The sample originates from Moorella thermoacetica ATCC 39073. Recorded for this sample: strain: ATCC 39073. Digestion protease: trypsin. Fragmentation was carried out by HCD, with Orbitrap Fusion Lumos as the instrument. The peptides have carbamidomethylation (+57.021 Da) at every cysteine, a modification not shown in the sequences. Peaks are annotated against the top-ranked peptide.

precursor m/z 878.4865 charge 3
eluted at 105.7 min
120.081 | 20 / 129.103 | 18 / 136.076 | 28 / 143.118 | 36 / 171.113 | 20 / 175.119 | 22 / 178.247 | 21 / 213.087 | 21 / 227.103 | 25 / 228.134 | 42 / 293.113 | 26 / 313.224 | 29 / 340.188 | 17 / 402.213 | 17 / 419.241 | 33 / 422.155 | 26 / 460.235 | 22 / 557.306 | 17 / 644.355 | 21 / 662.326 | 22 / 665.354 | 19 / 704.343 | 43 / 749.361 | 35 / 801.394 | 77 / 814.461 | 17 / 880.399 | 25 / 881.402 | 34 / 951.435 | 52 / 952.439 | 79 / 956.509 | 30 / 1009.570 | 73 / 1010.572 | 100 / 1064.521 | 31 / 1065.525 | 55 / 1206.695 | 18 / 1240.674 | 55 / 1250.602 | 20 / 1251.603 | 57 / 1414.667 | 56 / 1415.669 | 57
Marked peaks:
- y1, 175.119
- y4, 460.235
- y6, 644.355
- y8, 814.461
- y12, 1240.674
Proposed peptide: TVGSQVAAVAPELVAPDLTAVALPGMR (confidence 60%) / something else (confidence 40%)
Probable co-eluting peptide: AVGIYWLAMSGGEPFR (2+, m/z 877.45): b2 171.113, b3 228.134, y3 419.241, y6 662.326, y7 749.361, y8 880.399, y9 951.435, y10 1064.521, y11 1250.602